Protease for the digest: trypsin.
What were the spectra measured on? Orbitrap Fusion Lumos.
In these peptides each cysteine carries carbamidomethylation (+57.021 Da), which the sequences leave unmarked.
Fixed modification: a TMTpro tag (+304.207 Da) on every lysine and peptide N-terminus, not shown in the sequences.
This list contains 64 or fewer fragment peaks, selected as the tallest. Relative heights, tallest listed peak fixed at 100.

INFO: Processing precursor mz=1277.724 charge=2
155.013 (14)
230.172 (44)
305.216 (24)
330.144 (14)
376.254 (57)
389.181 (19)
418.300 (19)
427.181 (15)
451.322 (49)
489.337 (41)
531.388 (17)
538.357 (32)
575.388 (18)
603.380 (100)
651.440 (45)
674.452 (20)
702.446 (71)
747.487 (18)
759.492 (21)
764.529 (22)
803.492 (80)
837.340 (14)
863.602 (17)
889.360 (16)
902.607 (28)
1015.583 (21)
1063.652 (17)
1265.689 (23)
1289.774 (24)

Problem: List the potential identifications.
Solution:
1. ALNVTPDYSPEAEVLLSK (confidence 99%)

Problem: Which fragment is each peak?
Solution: tag ion 305.22, b1 376.25, y1 451.32, b2 489.34, y2 538.36, a3 575.39, b3 603.38, y3 651.44, a4 674.45, b4 702.45, y4-NH3 747.49, y4 764.53, b5 803.49, y5 863.60, b7 1015.58, y7 1063.65, b9 1265.69, y9 1289.77

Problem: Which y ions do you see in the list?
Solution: y1, y2, y3, y4, y5, y7 and y9.

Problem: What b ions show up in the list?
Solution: b1, b2, b3, b4, b5, b7 and b9.

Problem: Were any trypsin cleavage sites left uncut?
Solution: There are none.

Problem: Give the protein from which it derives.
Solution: Tetratricopeptide repeat protein 5 (Ttc5, Q99LG4), residues 77 to 94.